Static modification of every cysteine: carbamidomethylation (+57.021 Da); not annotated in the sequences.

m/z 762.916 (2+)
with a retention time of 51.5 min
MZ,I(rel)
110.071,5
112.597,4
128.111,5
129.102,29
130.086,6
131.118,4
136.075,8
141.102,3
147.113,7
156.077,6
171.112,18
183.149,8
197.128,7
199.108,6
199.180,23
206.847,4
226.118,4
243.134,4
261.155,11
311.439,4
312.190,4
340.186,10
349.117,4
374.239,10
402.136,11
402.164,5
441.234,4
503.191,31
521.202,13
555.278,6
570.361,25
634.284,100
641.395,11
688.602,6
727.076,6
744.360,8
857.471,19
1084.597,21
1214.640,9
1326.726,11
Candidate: TPLENLSEAPVINK (high)
Mods: none; Formula: C67H113N17O23; Theoretical neutral mass: 1523.8195 Da; Explained intensity: 41%; Bonds covered: 10 of 13; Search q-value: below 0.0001; Measured neutral mass: 1523.817 Da
Peak assignments: y1 147.113, y2 261.155, y3 374.239, y5 570.361, y6 641.395, y8 857.471, y10 1084.597, y12 1326.726, b2 199.108, b3 312.190, b4 441.234, b5 555.278, y1-18 129.102, y1-17 130.086, a2 171.112, internal PLE 340.186

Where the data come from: The sample was taken from Schistosoma mansoni. Experimental condition: material: esophageal fragment of adult worm; time: adult, 45 days after mouse infection. Digestion enzyme: trypsin. Which instrument? Q Exactive HF.